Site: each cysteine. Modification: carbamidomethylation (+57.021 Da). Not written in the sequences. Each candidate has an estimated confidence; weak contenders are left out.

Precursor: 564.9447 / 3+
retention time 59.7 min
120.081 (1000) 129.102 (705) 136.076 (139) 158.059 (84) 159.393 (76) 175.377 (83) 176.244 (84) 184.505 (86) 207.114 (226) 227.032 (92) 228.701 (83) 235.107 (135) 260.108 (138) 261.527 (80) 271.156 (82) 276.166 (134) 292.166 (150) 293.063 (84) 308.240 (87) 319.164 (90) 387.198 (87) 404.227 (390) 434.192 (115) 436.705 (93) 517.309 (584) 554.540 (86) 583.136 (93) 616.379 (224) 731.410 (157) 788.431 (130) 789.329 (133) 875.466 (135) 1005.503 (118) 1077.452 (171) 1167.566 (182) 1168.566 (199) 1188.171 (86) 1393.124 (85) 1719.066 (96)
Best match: FSYKYESGDVLQRT (99%)
PTMs: none
Molecular formula: C76H113N19O25
Monoisotopic mass: 1691.8155 Da
Share of listed intensity explained: 59%
Bond coverage: 9 of 13
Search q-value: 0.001
From protein: Single-stranded DNA-binding protein, mitochondrial (LOC113508427, A0A7E5X262)
Location: 68-81
Neutral mass: 1691.812 Da
Peak assignments: imm F at 120.081 | imm Y at 136.076 | a2 at 207.114 | b2 at 235.107 | y2 at 276.166 | internal YK at 292.166 | y3-NH3 at 387.198 | y3 at 404.227 | y4 at 517.309 | y5 at 616.379 | y6 at 731.410 | y7 at 788.431 | y8 at 875.466 | b9 at 1077.452 | y10 at 1167.566 | y10 isotope at 1168.566

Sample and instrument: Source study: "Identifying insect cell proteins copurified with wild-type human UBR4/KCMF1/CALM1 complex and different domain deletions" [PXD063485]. The sample was obtained from Trichoplusia ni. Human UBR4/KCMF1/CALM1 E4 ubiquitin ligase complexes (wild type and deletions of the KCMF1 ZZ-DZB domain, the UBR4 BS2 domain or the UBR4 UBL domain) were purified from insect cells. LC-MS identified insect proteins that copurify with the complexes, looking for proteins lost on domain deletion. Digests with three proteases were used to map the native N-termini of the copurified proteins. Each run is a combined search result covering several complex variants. Conditions of this sample: strain: High Five cells; material: purified recombinant human UBR4/KCMF1/CALM1 complex with copurified insect proteins; extract: HisTrap affinity and size-exclusion purification. Protease used: Asp-N. The instrument was Orbitrap Exploris 480, and the fragmentation method was HCD.